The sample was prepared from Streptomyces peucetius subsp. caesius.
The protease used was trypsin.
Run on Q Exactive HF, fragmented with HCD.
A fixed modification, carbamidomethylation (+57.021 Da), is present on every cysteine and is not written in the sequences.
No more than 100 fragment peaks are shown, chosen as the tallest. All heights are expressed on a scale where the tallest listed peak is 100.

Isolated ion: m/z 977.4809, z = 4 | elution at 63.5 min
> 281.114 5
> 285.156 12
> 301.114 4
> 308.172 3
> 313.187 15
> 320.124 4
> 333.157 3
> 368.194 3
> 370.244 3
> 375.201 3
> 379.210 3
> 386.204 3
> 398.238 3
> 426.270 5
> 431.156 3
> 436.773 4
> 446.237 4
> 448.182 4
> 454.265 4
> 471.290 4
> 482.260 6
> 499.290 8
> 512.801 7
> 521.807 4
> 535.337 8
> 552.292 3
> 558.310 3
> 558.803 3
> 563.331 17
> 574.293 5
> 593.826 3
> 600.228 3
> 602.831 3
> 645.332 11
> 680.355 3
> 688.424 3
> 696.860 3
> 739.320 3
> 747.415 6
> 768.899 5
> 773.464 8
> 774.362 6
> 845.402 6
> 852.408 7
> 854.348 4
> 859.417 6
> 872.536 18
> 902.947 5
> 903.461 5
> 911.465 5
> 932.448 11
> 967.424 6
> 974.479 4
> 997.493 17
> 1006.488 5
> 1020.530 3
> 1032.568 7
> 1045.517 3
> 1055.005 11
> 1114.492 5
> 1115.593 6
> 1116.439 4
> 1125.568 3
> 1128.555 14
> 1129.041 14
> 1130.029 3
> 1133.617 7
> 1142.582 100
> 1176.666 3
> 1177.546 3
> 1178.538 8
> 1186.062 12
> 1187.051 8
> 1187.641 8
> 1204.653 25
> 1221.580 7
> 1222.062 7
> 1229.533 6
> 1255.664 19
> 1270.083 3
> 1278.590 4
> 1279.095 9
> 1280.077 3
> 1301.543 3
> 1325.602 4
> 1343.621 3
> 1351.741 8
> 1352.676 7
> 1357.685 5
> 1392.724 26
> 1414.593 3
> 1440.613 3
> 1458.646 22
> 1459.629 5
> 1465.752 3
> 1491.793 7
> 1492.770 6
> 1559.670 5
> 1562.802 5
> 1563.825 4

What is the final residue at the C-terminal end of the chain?
Arginine (R)

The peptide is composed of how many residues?
It contains 36 residues.

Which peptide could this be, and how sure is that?
AIQIHPLVCTAFNADFDGDQMAVHLPLSAEAQAEAR (secure, 99%)

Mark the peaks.
m/z 301.114: internal NAD
m/z 308.172: internal AVH
m/z 313.187: b3
m/z 320.124: internal FDG
m/z 333.157: internal AFN
m/z 375.201: y3
m/z 379.210: internal QIH
m/z 426.270: b4
m/z 436.773: b8²⁺
m/z 446.237: y4
m/z 448.182: internal FNAD
m/z 535.337: a5
m/z 558.310: b10-H2O²⁺
m/z 558.803: b10-NH3²⁺
m/z 563.331: b5
m/z 574.293: y5
m/z 593.826: b11-H2O²⁺
m/z 602.831: b11²⁺
m/z 645.332: y6
m/z 696.860: y13²⁺
m/z 768.899: b14²⁺
m/z 773.464: b7
m/z 774.362: y7
m/z 845.402: y8
m/z 872.536: b8
m/z 902.947: y17-NH3²⁺
m/z 911.465: y17²⁺
m/z 932.448: y9
m/z 997.493: y19²⁺
m/z 1032.568: b9
m/z 1045.517: y10
m/z 1055.005: y20²⁺
m/z 1115.593: b10-H2O
m/z 1125.568: y11-NH3
m/z 1128.555: y21²⁺
m/z 1133.617: b10
m/z 1142.582: y11
m/z 1177.546: y22-NH3²⁺
m/z 1186.062: y22²⁺
m/z 1187.641: b11-NH3
m/z 1204.653: b11
m/z 1221.580: y23²⁺
m/z 1255.664: y12
m/z 1270.083: y24-NH3²⁺
m/z 1278.590: y24²⁺
m/z 1279.095: y24²⁺ 13C
m/z 1343.621: y25-NH3²⁺
m/z 1351.741: b12
m/z 1392.724: y13
m/z 1465.752: b13
m/z 1491.793: y14
m/z 1562.802: y15

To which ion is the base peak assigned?
The peak at m/z 1142.582 is assigned to y11, which represents the last 11 residues (PLSAEAQAEAR), charge 1+.

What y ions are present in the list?
y3, y4, y5, y6, y7, y8, y9, y10, y11, y12, y13, y14, y15, y17, y19, y20, y21, y22, y23 and y24.

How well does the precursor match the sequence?
Theoretical m/z 977.4780; mass error +3.0 ppm.

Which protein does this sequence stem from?
DNA-directed RNA polymerase subunit beta' (rpoC, A0ABY6I9X6), residues 521 to 556.